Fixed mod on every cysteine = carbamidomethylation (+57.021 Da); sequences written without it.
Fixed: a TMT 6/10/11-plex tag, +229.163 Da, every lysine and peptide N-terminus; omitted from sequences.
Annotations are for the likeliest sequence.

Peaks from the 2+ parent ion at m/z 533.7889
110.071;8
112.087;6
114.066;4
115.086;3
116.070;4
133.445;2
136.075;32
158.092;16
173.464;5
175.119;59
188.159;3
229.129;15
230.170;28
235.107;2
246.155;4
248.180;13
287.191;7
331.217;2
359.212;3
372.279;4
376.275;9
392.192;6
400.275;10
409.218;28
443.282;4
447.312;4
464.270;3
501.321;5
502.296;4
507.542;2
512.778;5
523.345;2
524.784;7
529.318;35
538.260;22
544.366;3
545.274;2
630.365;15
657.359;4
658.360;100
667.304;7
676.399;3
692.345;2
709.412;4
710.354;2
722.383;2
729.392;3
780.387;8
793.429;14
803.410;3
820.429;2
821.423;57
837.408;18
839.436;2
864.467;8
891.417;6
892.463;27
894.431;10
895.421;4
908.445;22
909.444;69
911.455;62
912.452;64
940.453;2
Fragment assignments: 175.119 y1 | 246.155 y2 | 409.218 y3 | 538.260 y4 | 667.304 y5 | 780.387 y6 | 287.191 b1 | 400.275 b2 | 529.318 b3 | 658.360 b4 | 821.423 b5 | 892.463 b6 | 158.092 y1-17 | 229.129 y2-17 | 392.192 y3-17 | 803.410 b5-18 | 372.279 a2 | 501.321 a3 | 630.365 a4 | 793.429 a5 | 864.467 a6 | 524.784 prec-18^2+ | 235.107 int. YA | 112.087 imm(R-17) | 136.075 imm(Y) | 230.170 cleaved tag
Candidate: GLEEYAR (99%)
Chemical formula: C44[13C]4H76N11[15N]O15; Theoretical neutral mass: 1065.5658 Da; Error: -2.4 ppm; Backbone bonds with an ion: 6 of 6; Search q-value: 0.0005; Species: Chaetomium thermophilum; Measured neutral mass: 1065.563 Da; Order not fixed by the main ion series: none

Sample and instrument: The material is from Thermochaetoides thermophila. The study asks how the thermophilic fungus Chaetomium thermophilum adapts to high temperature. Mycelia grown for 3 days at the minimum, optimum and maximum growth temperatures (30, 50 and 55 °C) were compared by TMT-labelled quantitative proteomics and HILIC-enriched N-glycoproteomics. Sample conditions: strain: CGMCC 3.17990; material: mycelium; medium: CCM medium; time: 3 days growth; temperature: 30, 50 and 55 °C mixed in one TMT set; fraction: 8. Protease: trypsin. Instrument and fragmentation method: Q Exactive Plus, HCD.